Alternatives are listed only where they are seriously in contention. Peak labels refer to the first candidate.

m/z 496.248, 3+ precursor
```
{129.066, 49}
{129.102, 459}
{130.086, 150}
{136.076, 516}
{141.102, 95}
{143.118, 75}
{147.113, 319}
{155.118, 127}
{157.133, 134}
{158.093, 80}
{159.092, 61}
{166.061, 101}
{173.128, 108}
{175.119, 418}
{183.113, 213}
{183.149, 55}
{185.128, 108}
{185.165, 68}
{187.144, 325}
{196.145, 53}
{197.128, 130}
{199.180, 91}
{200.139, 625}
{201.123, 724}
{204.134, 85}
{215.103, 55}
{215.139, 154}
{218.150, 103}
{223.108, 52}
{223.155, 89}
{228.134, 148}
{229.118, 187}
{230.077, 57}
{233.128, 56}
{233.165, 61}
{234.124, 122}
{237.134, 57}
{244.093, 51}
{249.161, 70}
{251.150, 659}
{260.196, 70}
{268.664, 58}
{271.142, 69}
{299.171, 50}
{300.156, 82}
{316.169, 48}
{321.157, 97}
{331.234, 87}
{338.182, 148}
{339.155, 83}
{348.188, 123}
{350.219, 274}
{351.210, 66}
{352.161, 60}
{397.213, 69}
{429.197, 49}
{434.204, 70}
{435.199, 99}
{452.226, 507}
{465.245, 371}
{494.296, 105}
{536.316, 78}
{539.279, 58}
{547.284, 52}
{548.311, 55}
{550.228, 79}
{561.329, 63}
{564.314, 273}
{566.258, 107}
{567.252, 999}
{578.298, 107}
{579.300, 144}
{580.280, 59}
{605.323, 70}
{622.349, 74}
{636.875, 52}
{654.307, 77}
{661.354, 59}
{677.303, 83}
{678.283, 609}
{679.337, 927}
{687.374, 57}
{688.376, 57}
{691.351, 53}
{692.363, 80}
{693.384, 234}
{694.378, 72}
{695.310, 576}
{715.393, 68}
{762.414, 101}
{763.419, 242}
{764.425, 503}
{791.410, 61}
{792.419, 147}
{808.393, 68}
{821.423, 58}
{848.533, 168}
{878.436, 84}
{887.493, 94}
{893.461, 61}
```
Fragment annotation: 175.119 (y1 +R) | 338.182 (y2 +Y) | 452.226 (y3 +N) | 567.252 (y4 +D) | 695.310 (y5 +Q) | 808.393 (y6 +L) | 251.150 (b2 +LH) | 350.219 (b3 +V) | 465.245 (b4 +D) | 233.128 (b4++) | 564.314 (b5 +V) | 679.337 (b6 +D) | 792.419 (b7 +L) | 158.093 (y1-NH3) | 321.157 (y2-NH3) | 435.199 (y3-NH3) | 550.228 (y4-NH3) | 677.303 (y5-H2O) | 678.283 (y5-NH3) | 339.155 (y5-H2O++) | 223.155 (a2) | 536.316 (a5) | 764.425 (a7) | 201.123 (int DL-CO) | 215.103 (int VD) | 229.118 (int DL) | 230.077 (int DN) | 237.134 (int HV) | 244.093 (int QD) | 352.161 (int HVD) | 429.197 (int VDVD) | 136.076 (immonium Y)
Possible peptides:
1. LHVDVDLQDNYR, almost certain, 99%
Modified residues: none
Elemental formula: C64H99N19O22
Calculated monoisotopic mass: 1485.7212 Da
Measured neutral mass: 1485.722 Da
Stretches of unproven order: L1-H2

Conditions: Digestion: trypsin. The mass spectrometer used for acquisition was Orbitrap Fusion Lumos.